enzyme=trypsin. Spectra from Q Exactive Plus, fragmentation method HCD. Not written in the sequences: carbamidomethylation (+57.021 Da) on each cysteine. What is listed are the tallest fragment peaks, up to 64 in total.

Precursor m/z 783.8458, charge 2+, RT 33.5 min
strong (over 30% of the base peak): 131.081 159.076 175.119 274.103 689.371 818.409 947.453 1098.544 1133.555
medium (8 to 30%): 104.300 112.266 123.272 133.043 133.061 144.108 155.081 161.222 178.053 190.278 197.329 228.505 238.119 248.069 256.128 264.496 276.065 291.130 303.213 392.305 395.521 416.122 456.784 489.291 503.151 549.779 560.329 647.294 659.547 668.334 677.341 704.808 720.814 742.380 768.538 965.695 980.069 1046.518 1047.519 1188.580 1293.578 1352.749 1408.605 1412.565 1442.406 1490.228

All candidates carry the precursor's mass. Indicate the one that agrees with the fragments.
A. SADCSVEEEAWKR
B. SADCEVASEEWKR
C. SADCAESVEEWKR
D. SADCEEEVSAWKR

The answer is A. How many b and y ions match? 15 for A, 10 for B, 10 for C and 11 for D.

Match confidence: 0.99
Ion assignments: 131.081 a2 | 133.043 imm. C(cam) | 159.076 b2 | 175.119 y1 | 248.069 CS internal | 274.103 b3 | 276.065 DC internal | 303.213 y2 | 416.122 b4-H2O | 489.291 y3 | 503.151 b5-H2O | 560.329 y4 | 647.294 y10²⁺ | 689.371 y5 | 704.808 y11²⁺ | 818.409 y6 | 947.453 y7 | 1046.518 y8 | 1047.519 y8 iso1 | 1133.555 y9 | 1293.578 y10 | 1408.605 y11